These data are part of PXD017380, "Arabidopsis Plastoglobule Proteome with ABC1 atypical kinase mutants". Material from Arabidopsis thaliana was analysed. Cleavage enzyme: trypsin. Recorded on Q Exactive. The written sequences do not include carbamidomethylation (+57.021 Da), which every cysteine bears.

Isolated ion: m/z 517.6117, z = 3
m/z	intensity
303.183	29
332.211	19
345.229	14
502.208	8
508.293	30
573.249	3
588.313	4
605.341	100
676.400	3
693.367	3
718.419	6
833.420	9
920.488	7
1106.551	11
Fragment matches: 345.229 y3, 508.293 y4, 605.341 y5, 718.419 y6, 920.488 y8, 1106.551 y10, 833.420 b8, 588.313 y5-NH3
Putative peptide: LFALGESDLPYAVR
Est. probability: 0.90
Calculated mass: 1549.8140 Da | Error: -0.5 ppm | Explained intensity: 74% | Bonds covered: 6 of 13 | Order not shown by the fragments: L1-L4, G5-E6, S7-D8, A12-R14